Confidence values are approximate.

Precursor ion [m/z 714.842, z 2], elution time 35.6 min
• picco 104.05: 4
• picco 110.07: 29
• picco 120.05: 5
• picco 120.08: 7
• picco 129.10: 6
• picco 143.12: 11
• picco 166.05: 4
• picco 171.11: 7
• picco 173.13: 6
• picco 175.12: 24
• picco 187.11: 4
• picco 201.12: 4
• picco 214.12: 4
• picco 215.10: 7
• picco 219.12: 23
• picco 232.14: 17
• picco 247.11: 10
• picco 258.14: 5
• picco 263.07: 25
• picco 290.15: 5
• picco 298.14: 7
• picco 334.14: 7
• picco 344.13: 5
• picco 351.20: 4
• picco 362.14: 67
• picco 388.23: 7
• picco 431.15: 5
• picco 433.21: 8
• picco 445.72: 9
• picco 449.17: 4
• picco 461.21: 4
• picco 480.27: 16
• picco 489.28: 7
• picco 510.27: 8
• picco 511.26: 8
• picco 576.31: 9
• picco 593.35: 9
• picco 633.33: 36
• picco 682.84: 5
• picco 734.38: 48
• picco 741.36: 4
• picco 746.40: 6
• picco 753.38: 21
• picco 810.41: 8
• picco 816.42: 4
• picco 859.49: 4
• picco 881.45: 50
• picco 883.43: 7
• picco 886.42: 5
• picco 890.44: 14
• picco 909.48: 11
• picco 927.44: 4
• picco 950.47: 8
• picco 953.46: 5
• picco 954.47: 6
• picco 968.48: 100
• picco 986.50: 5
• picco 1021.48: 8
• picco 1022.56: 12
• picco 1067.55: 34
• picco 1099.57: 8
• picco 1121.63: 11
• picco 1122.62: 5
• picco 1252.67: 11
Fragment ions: immonium M (104.05); immonium F (120.08); y1 (175.12); a2 (187.11); GVG internal (214.12); b2 (215.10); M(ox)V-CO internal (219.12); y2 (232.14); M(ox)V internal (247.11); TGV internal (258.14); DM(ox) internal (263.07); b3-CH4SO (298.14); a3 (334.14); b3-H2O (344.13); b3 (362.14); y4 (388.23); a4 (433.21); DM(ox)VS internal (449.17); b4 (461.21); y5 (489.28); y6 (576.31); y7 (633.33); p-CH4SO^2 (682.84); y8 (734.38); y9 (881.45); y10-H2O (950.47); y10 (968.48); y11 (1067.55)
Sequence: VDM(ox)VSFTGSTGVGR 0.99
Modified residues: oxidation on M3
Molecular formula: C59H97N17O22S
Matched intensity: 65%
Bonds covered: 11 of 13
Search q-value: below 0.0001
Protein's organism: Frankia alni
Measured neutral mass: 1427.669 Da
Order not shown by the fragments: V1-D2, G11-V12

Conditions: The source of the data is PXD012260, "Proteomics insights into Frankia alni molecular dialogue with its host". Sample origin: Frankia alni ACN14a. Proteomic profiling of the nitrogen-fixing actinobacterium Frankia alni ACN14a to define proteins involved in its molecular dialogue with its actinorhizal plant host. Recorded for this sample: strain: ACN14a. Proteolysis: trypsin. Source instrument: Q Exactive.